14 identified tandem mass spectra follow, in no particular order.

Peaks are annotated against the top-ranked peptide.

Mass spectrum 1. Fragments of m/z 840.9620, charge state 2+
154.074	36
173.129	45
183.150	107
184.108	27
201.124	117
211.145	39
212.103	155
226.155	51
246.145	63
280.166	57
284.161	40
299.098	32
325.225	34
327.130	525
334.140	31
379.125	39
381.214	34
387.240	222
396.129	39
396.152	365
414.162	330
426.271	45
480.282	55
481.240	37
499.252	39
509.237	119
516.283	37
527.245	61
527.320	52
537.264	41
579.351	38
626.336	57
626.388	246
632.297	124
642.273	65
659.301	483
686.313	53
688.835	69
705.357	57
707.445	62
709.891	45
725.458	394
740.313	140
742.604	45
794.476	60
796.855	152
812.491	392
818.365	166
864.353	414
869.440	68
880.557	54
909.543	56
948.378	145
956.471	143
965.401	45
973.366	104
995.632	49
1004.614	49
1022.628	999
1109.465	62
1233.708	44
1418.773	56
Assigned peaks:
y2: 246.145
y6: 659.301
y8: 869.440
y9: 956.471
b2: 226.155
b4: 426.271
b5: 527.320
b6: 626.388
b7: 725.458
b8: 812.491
b9: 909.543
b10: 1022.628
y6-NH3: 642.273
b7-H2O: 707.445
b8-H2O: 794.476
b10-H2O: 1004.614
internal TV-CO: 173.129
internal PL-CO: 183.150
internal PN-CO: 184.108
internal TV: 201.124
internal PL: 211.145
internal PN: 212.103
internal VSP: 284.161
internal PND: 327.130
internal PNDS: 414.162
internal PNDSI: 527.245
internal PLPND: 537.264
Candidate peptides:
- KPTVTVVSPLPNDSIN [0.99]
Chemical formula: C74H125N19O25; Monoisotopic mass: 1679.9094 Da; Organism: Mus musculus

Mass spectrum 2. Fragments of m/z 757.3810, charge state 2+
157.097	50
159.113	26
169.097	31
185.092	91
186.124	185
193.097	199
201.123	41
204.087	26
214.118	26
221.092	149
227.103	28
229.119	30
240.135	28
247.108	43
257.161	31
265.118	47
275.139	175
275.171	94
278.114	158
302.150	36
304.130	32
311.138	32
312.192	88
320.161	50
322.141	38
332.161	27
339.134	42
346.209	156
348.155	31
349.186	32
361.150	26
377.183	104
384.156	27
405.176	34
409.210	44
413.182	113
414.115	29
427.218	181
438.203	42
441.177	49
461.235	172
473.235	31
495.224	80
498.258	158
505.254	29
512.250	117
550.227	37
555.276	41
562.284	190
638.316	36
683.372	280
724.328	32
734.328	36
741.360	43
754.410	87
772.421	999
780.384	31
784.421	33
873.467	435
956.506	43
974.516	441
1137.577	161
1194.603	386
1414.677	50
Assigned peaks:
y3: 275.171
y4: 346.209
y5: 461.235
y6: 562.284
y8: 772.421
y9: 873.467
y10: 974.516
y11: 1137.577
y12: 1194.603
y14: 1414.677
b2: 157.097
b3: 320.161
b4: 377.183
y2-NH3: 201.123
y3-H2O: 257.161
y8-H2O: 754.410
y10-H2O: 956.506
b3-H2O: 302.150
b7-H2O: 724.328
a4: 349.186
internal GK: 186.124
internal GY-CO: 193.097
internal GY: 221.092
internal YT-H2O: 247.108
internal YT: 265.118
internal GYG: 278.114
internal GYT-H2O: 304.130
internal TPL: 312.192
internal GYT: 322.141
internal YGY: 384.156
internal PLTD: 427.218
internal GYGY: 441.177
internal PLTDA: 498.258
internal PLTDAG: 555.276
Candidate peptides:
- VGYGYTTPLTDAGKA [0.99]
Chemical formula: C68H104N16O23; Monoisotopic mass: 1512.7460 Da; Organism: Mus musculus

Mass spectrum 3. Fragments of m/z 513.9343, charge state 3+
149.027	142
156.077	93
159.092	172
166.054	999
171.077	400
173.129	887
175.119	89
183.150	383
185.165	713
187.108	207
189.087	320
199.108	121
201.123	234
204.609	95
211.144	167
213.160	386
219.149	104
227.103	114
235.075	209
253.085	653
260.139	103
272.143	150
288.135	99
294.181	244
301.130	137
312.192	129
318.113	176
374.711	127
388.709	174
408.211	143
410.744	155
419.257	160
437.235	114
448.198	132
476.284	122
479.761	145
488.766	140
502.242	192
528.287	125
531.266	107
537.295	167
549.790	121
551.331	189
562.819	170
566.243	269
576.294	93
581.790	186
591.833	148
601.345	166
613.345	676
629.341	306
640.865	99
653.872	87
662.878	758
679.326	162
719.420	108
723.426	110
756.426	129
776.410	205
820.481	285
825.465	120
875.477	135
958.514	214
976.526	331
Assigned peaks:
y1: 166.054
y2: 253.085
b2: 201.123
b5: 629.341
b6: 776.410
b6(2+): 388.709
b7: 875.477
b8: 976.526
b8(2+): 488.766
b9(2+): 537.295
y2-CH4SO: 189.087
y2-H2O: 235.075
b3-NH3: 312.192
b8-H2O: 958.514
b8-H2O(2+): 479.761
b9-H2O(2+): 528.287
a2: 173.129
a5: 601.345
internal YHF: 448.198
internal KYHF: 576.294
Candidate peptides:
- SLKYHFVTPLTSM(+15.99) [0.99]
Chemical formula: C71H110N16O20S; Monoisotopic mass: 1538.7803 Da; Organism: Mus musculus

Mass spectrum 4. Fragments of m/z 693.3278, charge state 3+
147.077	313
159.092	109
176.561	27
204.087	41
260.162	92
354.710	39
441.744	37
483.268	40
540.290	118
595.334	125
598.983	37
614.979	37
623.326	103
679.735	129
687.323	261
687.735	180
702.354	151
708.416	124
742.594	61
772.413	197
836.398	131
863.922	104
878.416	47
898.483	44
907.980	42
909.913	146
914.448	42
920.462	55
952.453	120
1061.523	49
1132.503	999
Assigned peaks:
y1: 147.077
y2: 260.162
b6: 702.354
b9: 1132.503
b14(2+): 836.398
b15(2+): 909.913
parent-H2O(3+): 687.323
internal PRTQ: 483.268
internal PRTQG: 540.290
Imm-W: 159.092
Candidate peptides:
- NTRTTQWEDPRTQGM(+15.99)IQ [0.90]
Chemical formula: C85H136N28O31S; Monoisotopic mass: 2076.9647 Da; Organism: Mus musculus

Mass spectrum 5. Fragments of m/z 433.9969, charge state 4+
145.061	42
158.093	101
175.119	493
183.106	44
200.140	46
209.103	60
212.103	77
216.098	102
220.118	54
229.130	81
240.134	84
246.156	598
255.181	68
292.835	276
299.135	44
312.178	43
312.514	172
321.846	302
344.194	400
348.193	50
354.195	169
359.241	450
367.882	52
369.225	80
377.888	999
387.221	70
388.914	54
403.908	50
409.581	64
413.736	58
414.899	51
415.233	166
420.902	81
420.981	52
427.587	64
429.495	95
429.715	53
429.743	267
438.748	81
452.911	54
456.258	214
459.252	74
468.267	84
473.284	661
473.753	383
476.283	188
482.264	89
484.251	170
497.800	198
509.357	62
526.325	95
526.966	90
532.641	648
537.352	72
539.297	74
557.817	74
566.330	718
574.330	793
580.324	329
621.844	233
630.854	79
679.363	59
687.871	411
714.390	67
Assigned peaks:
y1: 175.119
y2: 246.156
y3: 359.241
y4: 473.284
y5: 574.330
y14(3+): 532.641
b2: 209.103
b3(2+): 183.106
b7(2+): 438.748
b7(3+): 292.835
b8(2+): 482.264
b8(3+): 321.846
b9(3+): 354.195
b10(2+): 580.324
b10(3+): 387.221
b11(2+): 630.854
b11(3+): 420.902
b12(2+): 687.871
y1-NH3: 158.093
y2-NH3: 229.130
y4-NH3: 456.258
b8-NH3(2+): 473.753
b11-H2O(2+): 621.844
b12-NH3(2+): 679.363
parent-H2O(4+): 429.495
parent-NH3(4+): 429.743
internal TN: 216.098
Candidate peptides:
- HARQQVRSPVTNIAR [0.99]
Chemical formula: C72H125N29O21; Monoisotopic mass: 1731.9605 Da; Organism: Mus musculus

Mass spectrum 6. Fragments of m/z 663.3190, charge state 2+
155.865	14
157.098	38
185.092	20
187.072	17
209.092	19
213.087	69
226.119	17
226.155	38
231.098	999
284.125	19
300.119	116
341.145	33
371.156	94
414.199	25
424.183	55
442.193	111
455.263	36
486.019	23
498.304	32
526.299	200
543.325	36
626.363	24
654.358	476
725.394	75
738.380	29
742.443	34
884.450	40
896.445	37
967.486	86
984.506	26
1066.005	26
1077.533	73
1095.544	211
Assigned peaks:
y2: 231.098
y9: 884.450
b2: 185.092
b3: 300.119
b4: 371.156
b5: 442.193
b8: 738.380
b10: 896.445
b11: 967.486
b12: 1095.544
y2-H2O: 213.087
y3-H2O: 341.145
b5-H2O: 424.183
b12-H2O: 1077.533
a2: 157.098
a5: 414.199
internal DA: 187.072
internal QP: 226.119
internal PK: 226.155
internal PDA: 284.125
internal PKASA: 455.263
internal PKASAA: 526.299
Candidate peptides:
- SPDAAPKASAAQPD [0.99]
Chemical formula: C55H88N16O22; Monoisotopic mass: 1324.6259 Da; Organism: Mus musculus

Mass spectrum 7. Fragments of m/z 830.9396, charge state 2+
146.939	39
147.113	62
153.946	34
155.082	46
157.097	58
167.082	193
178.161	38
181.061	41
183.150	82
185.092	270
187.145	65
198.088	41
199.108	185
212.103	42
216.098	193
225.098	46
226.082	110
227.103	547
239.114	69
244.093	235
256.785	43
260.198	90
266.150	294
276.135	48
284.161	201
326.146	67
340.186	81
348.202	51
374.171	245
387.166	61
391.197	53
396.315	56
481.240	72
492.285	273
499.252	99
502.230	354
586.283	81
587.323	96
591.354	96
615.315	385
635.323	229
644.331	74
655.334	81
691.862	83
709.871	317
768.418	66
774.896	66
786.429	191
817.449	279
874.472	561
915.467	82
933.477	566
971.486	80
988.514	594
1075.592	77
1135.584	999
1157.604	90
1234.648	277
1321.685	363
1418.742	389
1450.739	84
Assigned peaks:
y4: 499.252
y5: 586.283
y8: 933.477
y11: 1321.685
y12: 1450.739
b3: 340.186
b5: 615.315
b9: 1075.592
y4-H2O: 481.240
y8-H2O: 915.467
y10-NH3: 1157.604
b12-H2O(2+): 691.862
a2: 183.150
a5: 587.323
internal SHT: 326.146
internal LPH: 348.202
internal PEF: 374.171
internal PEFQ: 502.230
Candidate peptides:
- IPEFQLPHLSHTIE [0.90]
Chemical formula: C77H117N19O22; Monoisotopic mass: 1659.8621 Da; Organism: Mus musculus

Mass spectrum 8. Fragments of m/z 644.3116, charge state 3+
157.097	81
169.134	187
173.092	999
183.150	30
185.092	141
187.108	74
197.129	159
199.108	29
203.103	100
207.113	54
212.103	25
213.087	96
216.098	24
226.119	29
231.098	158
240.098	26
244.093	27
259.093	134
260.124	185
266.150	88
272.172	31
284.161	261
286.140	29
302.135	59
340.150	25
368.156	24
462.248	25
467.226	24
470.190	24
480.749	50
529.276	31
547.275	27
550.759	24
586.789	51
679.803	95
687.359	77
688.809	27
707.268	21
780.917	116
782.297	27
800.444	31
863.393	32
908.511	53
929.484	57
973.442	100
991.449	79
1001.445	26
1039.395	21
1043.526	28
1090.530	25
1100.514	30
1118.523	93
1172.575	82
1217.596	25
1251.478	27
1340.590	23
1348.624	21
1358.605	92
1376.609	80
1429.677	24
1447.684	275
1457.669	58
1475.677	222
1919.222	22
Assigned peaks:
y2: 173.092
y3: 260.124
b2: 259.093
b7: 863.393
b8: 991.449
b13: 1376.609
b13(2+): 688.809
b14: 1475.677
b3-H2O: 340.150
b8-H2O: 973.442
b13-H2O: 1358.605
b13-H2O(2+): 679.803
b14-H2O: 1457.669
a2: 231.098
a14: 1447.684
internal VG: 157.097
internal VP-CO: 169.134
internal PS: 185.092
internal SV: 187.108
internal VP: 197.129
internal QP: 226.119
internal SVP-H2O: 266.150
internal SVP: 284.161
internal EVG: 286.140
Candidate peptides:
- EEVGEYRQPSGGSVPVSPG [0.90]
Chemical formula: C82H127N23O31; Monoisotopic mass: 1929.9068 Da

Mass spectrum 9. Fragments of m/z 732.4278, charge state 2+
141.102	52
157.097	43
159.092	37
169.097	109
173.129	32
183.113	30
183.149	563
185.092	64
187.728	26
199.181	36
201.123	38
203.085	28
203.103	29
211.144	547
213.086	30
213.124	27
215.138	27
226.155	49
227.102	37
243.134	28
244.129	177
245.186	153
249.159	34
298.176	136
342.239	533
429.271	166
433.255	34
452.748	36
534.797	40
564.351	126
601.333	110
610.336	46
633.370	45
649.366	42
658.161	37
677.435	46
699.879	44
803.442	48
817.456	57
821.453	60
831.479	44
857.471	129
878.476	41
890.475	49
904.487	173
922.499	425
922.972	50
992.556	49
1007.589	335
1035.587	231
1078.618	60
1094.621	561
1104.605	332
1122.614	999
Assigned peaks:
y2: 245.186
y3: 342.239
y4: 429.271
y8: 831.479
b3: 433.255
b5: 633.370
b7: 821.453
b8: 922.499
b9: 1035.587
b10: 1122.614
b11(2+): 610.336
b7-H2O: 803.442
b8-H2O: 904.487
b8-H2O(2+): 452.748
b10-H2O: 1104.605
b11-H2O(2+): 601.333
a2: 249.159
a9: 1007.589
a10: 1094.621
internal SP-CO: 157.097
internal TV-CO: 173.129
internal TV-H2O: 183.113
internal PL-CO: 183.149
internal SP: 185.092
internal TV: 201.123
internal TT: 203.103
internal PL: 211.144
internal TI: 215.138
internal ISP: 298.176
Candidate peptides:
- YIRTVSTTISPLL [0.99]
Chemical formula: C67H114N16O20; Monoisotopic mass: 1462.8395 Da; Organism: Mus musculus

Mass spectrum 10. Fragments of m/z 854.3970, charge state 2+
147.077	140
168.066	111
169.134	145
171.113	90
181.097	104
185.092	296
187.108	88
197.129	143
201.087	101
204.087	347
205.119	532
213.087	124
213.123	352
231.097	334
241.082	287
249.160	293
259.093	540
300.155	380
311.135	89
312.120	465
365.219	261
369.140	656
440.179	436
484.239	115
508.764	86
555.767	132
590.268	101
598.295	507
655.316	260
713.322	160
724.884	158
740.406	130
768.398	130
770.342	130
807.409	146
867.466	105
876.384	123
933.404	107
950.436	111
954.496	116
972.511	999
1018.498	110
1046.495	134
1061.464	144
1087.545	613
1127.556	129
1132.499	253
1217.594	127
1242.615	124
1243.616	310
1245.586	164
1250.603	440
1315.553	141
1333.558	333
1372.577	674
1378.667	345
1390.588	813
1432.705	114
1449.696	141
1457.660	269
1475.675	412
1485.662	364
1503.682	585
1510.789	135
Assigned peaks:
y2: 205.119
y10: 972.511
y11: 1087.545
y12: 1250.603
y14: 1378.667
y15: 1449.696
b2: 259.093
b13: 1333.558
b14: 1390.588
b15: 1503.682
y2-H2O: 187.108
y10-H2O: 954.496
b2-H2O: 241.082
b3-H2O: 312.120
b4-H2O: 369.140
b5-H2O: 440.179
b13-H2O: 1315.553
b14-H2O: 1372.577
b15-H2O: 1485.662
a2: 231.097
a15: 1475.675
internal GI: 171.113
internal EA: 201.087
internal PRTADG: 598.295
Candidate peptides:
- EEAGAYDGPRTADGIVS [0.99]
Chemical formula: C71H110N20O29; Monoisotopic mass: 1706.7748 Da; Organism: Mus musculus

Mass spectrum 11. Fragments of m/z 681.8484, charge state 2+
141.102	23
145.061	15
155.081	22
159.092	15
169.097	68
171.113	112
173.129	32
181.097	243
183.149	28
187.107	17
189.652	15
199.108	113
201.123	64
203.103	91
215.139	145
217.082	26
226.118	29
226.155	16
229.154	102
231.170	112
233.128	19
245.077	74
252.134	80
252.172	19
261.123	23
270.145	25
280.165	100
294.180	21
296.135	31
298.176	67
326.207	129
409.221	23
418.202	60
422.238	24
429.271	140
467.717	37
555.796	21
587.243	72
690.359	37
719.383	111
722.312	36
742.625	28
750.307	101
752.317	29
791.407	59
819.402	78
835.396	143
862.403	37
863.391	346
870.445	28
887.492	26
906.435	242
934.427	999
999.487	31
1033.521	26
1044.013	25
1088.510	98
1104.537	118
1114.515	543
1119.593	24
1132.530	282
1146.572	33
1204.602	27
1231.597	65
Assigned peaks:
y2: 231.170
y4: 429.271
b2: 245.077
b5: 587.243
b6: 750.307
b7: 863.391
b8: 934.427
b8(2+): 467.717
b10: 1132.530
b11: 1231.597
b10-H2O: 1114.515
a2: 217.082
a6: 722.312
a7: 835.396
a8: 906.435
a10: 1104.537
internal AP-CO: 141.102
internal AP: 169.097
internal PT-CO: 171.113
internal TV-CO: 173.129
internal PT-H2O: 181.097
internal PT: 199.108
internal TV: 201.123
internal APT-H2O: 252.134
internal APT: 270.145
internal PTV-H2O: 280.165
internal PTV: 298.176
Candidate peptides:
- DEGERYIAPTVL [0.99]
Chemical formula: C60H95N15O21; Monoisotopic mass: 1361.6827 Da

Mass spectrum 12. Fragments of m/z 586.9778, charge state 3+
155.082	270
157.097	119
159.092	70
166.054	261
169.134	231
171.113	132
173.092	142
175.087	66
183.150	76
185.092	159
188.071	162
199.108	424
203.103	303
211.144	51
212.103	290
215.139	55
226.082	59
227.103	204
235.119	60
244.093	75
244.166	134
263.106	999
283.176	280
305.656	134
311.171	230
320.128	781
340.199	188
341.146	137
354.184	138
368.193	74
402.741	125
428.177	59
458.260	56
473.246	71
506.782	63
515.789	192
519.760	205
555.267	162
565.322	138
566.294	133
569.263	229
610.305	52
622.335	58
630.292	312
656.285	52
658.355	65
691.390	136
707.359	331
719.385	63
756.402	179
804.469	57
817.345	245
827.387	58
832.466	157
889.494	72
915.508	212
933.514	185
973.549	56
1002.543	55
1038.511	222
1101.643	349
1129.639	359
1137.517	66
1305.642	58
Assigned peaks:
y1: 166.054
y2: 263.106
y3: 320.128
y7: 630.292
b6: 719.385
b7: 832.466
b8: 933.514
b9(2+): 515.789
b10: 1129.639
b10(2+): 565.322
y2-CH4SO: 199.108
y7-CH4SO: 566.294
b8-H2O: 915.508
b8-H2O(2+): 458.260
b9-H2O(2+): 506.782
a6: 691.390
a7: 804.469
a10: 1101.643
internal PGG: 212.103
internal VPGG: 311.171
internal PGGVG: 368.193
Candidate peptides:
- KERASFITPVPGGVGPM(+15.99) [0.99]
Chemical formula: C78H127N21O23S; Monoisotopic mass: 1757.9134 Da; Organism: Mus musculus

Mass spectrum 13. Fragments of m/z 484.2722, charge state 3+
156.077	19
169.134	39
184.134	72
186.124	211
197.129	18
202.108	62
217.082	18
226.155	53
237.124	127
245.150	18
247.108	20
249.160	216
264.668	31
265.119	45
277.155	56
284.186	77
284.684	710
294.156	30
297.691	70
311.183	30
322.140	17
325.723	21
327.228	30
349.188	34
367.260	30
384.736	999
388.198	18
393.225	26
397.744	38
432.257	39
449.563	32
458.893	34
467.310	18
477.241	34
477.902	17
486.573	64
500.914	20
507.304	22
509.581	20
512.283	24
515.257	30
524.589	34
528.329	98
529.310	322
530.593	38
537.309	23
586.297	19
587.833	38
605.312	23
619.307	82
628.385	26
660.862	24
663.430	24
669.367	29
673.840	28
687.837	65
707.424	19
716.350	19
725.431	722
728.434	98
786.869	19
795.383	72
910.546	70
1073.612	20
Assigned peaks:
y4: 432.257
y5: 529.310
y6: 628.385
y7: 725.431
y9: 910.546
y10: 1073.612
y10(2+): 537.309
y11(2+): 587.833
y12(2+): 669.367
b2: 277.155
y5-NH3: 512.283
y7-H2O: 707.424
a2: 249.160
internal PGR: 311.183
internal TYG: 322.140
internal YGK: 349.188
internal PVPGR: 507.304
Candidate peptides:
- LYTYGKPVPGRVT [0.99]
Chemical formula: C68H107N17O18; Monoisotopic mass: 1449.7980 Da; Organism: Bos taurus

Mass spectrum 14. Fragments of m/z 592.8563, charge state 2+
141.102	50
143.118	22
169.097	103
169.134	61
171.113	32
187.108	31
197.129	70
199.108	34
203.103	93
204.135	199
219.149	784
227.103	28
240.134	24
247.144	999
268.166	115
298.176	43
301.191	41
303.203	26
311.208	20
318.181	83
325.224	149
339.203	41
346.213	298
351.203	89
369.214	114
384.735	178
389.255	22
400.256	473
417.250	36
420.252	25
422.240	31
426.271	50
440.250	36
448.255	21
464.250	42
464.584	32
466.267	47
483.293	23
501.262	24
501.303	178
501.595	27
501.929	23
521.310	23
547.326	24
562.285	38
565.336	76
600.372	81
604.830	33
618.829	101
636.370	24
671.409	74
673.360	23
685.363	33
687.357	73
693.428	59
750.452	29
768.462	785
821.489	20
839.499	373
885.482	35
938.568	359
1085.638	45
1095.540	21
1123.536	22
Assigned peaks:
y2: 204.135
y3: 303.203
y4: 400.256
y5: 501.303
y6: 600.372
y7: 671.409
y8: 768.462
y8(2+): 384.735
y9: 839.499
y9(2+): 420.252
y10: 938.568
y11: 1085.638
b2: 247.144
b3: 346.213
b4: 417.250
y2-NH3: 187.108
y5-H2O: 483.293
y8-H2O: 750.452
y9-H2O: 821.489
a2: 219.149
a4: 389.255
internal AP-CO: 141.102
internal VA-CO: 143.118
internal AP: 169.097
internal PV-CO: 169.134
internal VA: 171.113
internal PV: 197.129
internal TP: 199.108
internal APA: 240.134
internal VAP: 268.166
internal VTP: 298.176
internal FVA: 318.181
internal PVK: 325.224
internal VAPA: 339.203
internal PAVT: 369.214
internal TPVK: 426.271
internal PAVTP: 466.267
internal PAVTPV: 565.336
Candidate peptides:
- VFVAPAVTPVKG [0.99]
Chemical formula: C57H93N13O14; Monoisotopic mass: 1183.6965 Da; Organism: Mus musculus

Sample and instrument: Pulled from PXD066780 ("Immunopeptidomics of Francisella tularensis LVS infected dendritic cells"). The peptides were not produced by a protease digestion step. The mass spectrometer was Q Exactive.